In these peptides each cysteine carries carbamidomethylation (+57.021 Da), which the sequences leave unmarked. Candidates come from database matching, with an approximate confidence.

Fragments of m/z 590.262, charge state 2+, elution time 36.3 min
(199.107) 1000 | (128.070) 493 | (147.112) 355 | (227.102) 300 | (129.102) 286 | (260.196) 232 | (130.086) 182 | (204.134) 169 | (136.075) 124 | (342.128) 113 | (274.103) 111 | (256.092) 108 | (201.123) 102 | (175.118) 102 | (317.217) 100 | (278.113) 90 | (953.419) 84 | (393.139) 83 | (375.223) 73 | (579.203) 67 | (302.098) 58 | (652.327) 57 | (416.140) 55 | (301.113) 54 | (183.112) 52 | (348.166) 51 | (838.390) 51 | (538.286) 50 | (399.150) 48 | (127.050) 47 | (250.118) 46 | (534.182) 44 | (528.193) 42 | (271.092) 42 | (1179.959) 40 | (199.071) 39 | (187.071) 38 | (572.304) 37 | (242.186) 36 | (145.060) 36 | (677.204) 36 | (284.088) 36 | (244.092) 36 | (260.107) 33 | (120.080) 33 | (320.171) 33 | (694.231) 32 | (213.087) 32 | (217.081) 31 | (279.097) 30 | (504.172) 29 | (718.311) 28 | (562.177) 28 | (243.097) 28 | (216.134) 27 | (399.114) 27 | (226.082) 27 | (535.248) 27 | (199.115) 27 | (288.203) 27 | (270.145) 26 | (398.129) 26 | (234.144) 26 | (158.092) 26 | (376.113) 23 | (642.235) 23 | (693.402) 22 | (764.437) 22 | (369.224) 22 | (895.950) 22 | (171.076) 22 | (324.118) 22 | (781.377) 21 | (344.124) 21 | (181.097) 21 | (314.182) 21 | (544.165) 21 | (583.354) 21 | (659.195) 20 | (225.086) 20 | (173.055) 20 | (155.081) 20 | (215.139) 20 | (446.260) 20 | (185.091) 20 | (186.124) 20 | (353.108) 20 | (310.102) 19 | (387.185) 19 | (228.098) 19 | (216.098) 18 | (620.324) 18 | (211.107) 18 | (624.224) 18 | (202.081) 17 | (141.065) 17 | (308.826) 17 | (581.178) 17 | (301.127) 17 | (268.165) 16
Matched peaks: 199.107 a2; 147.112 y1; 227.102 b2; 129.102 y1-H2O; 260.196 y2; 130.086 y1-NH3; 136.075 Imm-Y; 342.128 b3; 278.113 int. NY; 953.419 y8; 393.139 int. NYD; 375.223 y3; 302.098 int. EDG; 652.327 y5; 416.140 int. DGEN; 301.113 int. GEN; 838.390 y7; 538.286 y4; 399.150 b4; 250.118 int. NY-CO; 528.193 b5; 187.071 int. GE; 242.186 y2-H2O; 145.060 int. DG-CO; 284.088 int. EDG-H2O; 244.092 int. EN; 279.097 int. YD; 226.082 int. EN-H2O; 642.235 b6; 324.118 b3-H2O; 781.377 y6; 173.055 int. DG; 216.098 int. EN-CO; 624.224 b6-H2O
Proposed peptides:
- [+26.0157]-AEDGENYDIK (fairly high)
Mods: an acetaldehyde adduct on the N-terminus | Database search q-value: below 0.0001 | Observed mass: 1178.509 Da

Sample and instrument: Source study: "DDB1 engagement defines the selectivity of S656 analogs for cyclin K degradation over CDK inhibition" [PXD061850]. Source organism: Homo sapiens. Experimental condition: strain: OCI-AML5; material: cells. Peptides were generated by digestion with trypsin. MS/MS on Q Exactive HF, fragmentation by HCD.